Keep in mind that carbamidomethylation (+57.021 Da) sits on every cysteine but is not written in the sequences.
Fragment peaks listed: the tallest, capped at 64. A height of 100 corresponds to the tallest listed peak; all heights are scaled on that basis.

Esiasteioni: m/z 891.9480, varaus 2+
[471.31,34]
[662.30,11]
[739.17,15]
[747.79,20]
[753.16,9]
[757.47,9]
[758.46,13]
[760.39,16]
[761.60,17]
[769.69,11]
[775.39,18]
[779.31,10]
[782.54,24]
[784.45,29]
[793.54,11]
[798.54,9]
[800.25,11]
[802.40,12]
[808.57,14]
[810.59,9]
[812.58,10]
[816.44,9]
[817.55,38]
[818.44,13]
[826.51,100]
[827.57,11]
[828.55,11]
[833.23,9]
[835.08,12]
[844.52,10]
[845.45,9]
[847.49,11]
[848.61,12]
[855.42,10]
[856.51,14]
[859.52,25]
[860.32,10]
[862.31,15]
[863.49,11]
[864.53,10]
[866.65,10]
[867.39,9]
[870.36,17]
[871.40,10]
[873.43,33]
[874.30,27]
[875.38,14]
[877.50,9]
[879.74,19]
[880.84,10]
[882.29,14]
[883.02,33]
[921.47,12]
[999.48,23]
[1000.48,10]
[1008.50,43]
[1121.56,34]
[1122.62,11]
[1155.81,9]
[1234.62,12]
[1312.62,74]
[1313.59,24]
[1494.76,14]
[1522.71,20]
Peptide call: SSNPYLLSHPSEPLEL (near certain, 99%)
Monoisotopic mass: 1781.8836 Da | Error: -1.2 ppm | Explained intensity: 51% | Bonds covered: 10 of 15 | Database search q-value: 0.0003
Marked peaks: 826.51 = b15++; 1312.62 = b12; 1008.50 = y9; 817.55 = b15-H2O++; 471.31 = y4; 1121.56 = y10; 883.02 = p-H2O++; 784.45 = y7; 1313.59 = b12 iso1; 999.48 = b9; 1522.71 = b14; 775.39 = b7; 862.31 = b8; 1494.76 = y13; 758.46 = b7-NH3; 921.47 = y8; 1234.62 = y11; 848.61 = y15++; 1122.62 = y10 iso1; 662.30 = b6; 1000.48 = b9 iso1; 757.47 = b7-H2O

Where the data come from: Sample details: run type: standard; material: synthetic tryptic peptide pool. Fragment spectra were generated by CID and measured on Orbitrap Fusion ETD. Fragment tolerance: 0.5 m/z. The sample consists of synthetic peptides.